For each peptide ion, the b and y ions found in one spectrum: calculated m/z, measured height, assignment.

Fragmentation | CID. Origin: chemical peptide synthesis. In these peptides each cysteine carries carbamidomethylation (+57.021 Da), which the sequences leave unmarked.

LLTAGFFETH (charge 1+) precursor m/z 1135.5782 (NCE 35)
909.410;10000 <y8+>
808.362;6548 <y7+>
737.325;6348 <y6+>
980.509;5337 <b9+>
533.235;4175 <y4+>
879.461;3833 <b8+>
680.304;1884 <y5+>
750.419;1357 <b7+>
603.350;1149 <b6+>
1022.494;926 <y9+>
386.167;756 <y3+>
399.260;303 <b4+>
456.282;159 <b5+>
328.223;72 <b3+>

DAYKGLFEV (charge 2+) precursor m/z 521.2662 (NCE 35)
924.446;10000 <b8+>
462.727;9766 <b8++>
795.404;5303 <b7+>
855.461;4099 <y7+>
648.335;4072 <b6+>
394.197;2844 <y3+>
692.398;1895 <y6+>
187.071;1461 <b2+>
247.129;1414 <y2+>
350.135;1366 <b3+>
564.303;980 <y5+>
478.230;863 <b4+>
428.234;715 <y7++>
398.205;514 <b7++>
463.753;404 <y8++>
926.498;159 <y8+>
507.281;136 <y4+>
535.251;78 <b5+>

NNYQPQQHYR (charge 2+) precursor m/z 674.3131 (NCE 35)
828.411;10000 <y6+>
392.156;2292 <b3+>
956.470;2267 <y7+>
560.270;1449 <y8++>
229.093;970 <b2+>
475.241;846 <y3+>
520.215;800 <b4+>
617.268;562 <b5+>
617.292;562 <y9++>
1119.533;553 <y8+>
338.182;487 <y2+>
603.300;460 <y4+>
1010.444;453 <b8+>
1173.507;304 <b9+>
414.709;269 <y6++>
731.358;217 <y5+>
873.385;146 <b7+>
745.326;84 <b6+>
587.257;60 <b9++>
366.183;28 <y5++>

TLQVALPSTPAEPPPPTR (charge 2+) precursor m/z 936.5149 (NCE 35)
1246.643;10000 <y12+>
664.378;3813 <y6+>
626.387;2520 <b6+>
1208.652;2111 <b12+>
961.510;1964 <y9+>
911.520;1076 <b9+>
1359.727;1044 <y13+>
513.303;576 <b5+>
1430.764;470 <y14+>
829.449;331 <y16++>
1062.558;285 <y10+>
1149.590;228 <y11+>
680.367;187 <y13++>
470.272;164 <y4+>
567.325;163 <y5+>
793.420;160 <y7+>
810.472;151 <b8+>
442.266;142 <b4+>
343.198;140 <b3+>
723.440;139 <b7+>
1529.832;104 <y15+>
1305.705;102 <b13+>
864.457;90 <y8+>
481.259;76 <y9++>
623.825;75 <y12++>
765.420;74 <y15++>
885.991;61 <y17++>
1079.609;52 <b11+>
1499.810;36 <b15+>
1697.911;35 <b17+>
373.219;34 <y3+>
715.886;32 <y14++>
1402.758;31 <b14+>
1008.572;27 <b10+>
276.167;15 <y2+>
575.299;10 <y11++>
1657.891;5 <y16+>
1596.863;2 <b16+>

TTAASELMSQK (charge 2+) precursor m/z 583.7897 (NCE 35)
964.477;10000 <y9+>
362.203;8389 <y3+>
822.403;7510 <y7+>
493.244;4802 <y4+>
893.440;4729 <y8+>
805.376;3445 <b8+>
606.328;2910 <y5+>
735.371;2847 <y6+>
345.177;2294 <b4+>
203.103;2172 <b2+>
674.336;1892 <b7+>
482.742;1788 <y9++>
561.251;1354 <b6+>
274.140;920 <b3+>
1020.467;864 <b10+>
533.266;845 <y10++>
275.171;438 <y2+>
432.209;403 <b5+>
892.408;346 <b9+>
411.705;204 <y7++>
447.223;158 <y8++>
368.189;72 <y6++>
1065.525;59 <y10+>

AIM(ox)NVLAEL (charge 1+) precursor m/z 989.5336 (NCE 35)
858.439;10000 <b8+>
729.396;3423 <b7+>
658.359;2134 <b6+>
658.377;2134 <y6+>
545.275;1842 <b5+>
805.412;285 <y7+>
446.207;206 <b4+>
332.164;85 <b3+>
332.182;85 <y3+>
544.334;55 <y5+>
445.266;43 <y4+>
918.496;7 <y8+>

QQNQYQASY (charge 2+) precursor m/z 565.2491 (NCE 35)
861.385;10000 <b7+>
790.348;9719 <b6+>
269.113;6695 <y2+>
948.417;5753 <b8+>
340.150;4828 <y3+>
182.081;3935 <y1+>
662.289;3548 <b5+>
468.209;2771 <y4+>
631.272;1482 <y5+>
499.226;1278 <b4+>
759.331;129 <y6+>
371.167;116 <b3+>
873.374;60 <y7+>
1001.432;60 <y8+>
257.124;32 <b2+>